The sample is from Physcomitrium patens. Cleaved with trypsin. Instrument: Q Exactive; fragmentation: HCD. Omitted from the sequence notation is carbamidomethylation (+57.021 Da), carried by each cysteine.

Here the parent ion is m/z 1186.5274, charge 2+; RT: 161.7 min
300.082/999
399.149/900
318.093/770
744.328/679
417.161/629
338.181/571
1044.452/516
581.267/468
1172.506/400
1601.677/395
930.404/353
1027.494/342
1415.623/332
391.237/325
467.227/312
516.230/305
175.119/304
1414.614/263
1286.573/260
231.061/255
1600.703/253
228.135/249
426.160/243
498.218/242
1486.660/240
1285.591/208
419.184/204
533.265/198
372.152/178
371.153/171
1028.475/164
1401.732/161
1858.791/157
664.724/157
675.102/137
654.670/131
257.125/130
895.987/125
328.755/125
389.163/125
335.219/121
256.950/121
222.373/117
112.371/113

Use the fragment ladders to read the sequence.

The precursor has m/z 1186.5274 and charge 2+, which gives a neutral mass of 2371.040 Da.

y series, C-terminal end first, starting from the mass of water plus a proton (19.018):
y1 175.119: +156.101 = R
y2 338.181: +163.062 = Y
y3 467.227: +129.046 = E
y4 581.267: +114.040 = N
y5 744.328: +163.061 = Y
y6 930.404: +186.076 = W
y7 1044.452: +114.048 = N
y8 1172.506: +128.054 = Q
y9 1285.591: +113.085 = L/I
y ion 1600.703: +315.112 = maybe E + W; order not shown
Step from the final y ion to the whole peptide (MH+): 771.34 = an unresolved gap

Take a proton (1.007) as the start and read the b series from the N-terminus:
b2 231.061: +230.054 = a mass that would fit D + D
b3 318.093: +87.032 = S
b4 417.161: +99.068 = V
b5 516.230: +99.069 = V

From b 516.230, y 1600.703 and the neutral mass: 256.12 = a mass that would fit Q + Q

Result: <230.054>SVV<256.12><315.112>LQNWYNEYR, incomplete where a mass is shown. L = Leu or Ile.

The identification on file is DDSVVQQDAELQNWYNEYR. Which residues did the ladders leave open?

The gap of 230.054 is DD, calculated 230.054.
The gap of 256.12 is QQ, calculated 256.117.
The gap of 315.112 is DAE, calculated 315.107.
Calculated mass 2371.035 Da; observed 2371.040 Da.

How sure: 0.99
Identified fragments: 175.119 y1, 338.181 y2, 467.227 y3, 581.267 y4, 744.328 y5, 930.404 y6, 1044.452 y7, 1172.506 y8, 1285.591 y9, 1600.703 y12, 231.061 b2, 318.093 b3, 417.161 b4, 516.230 b5, 300.082 b3-H2O, 399.149 b4-H2O, 498.218 b5-H2O, 389.163 a4, 228.135 int. VQ, 257.125 int. QQ, 372.152 int. QQD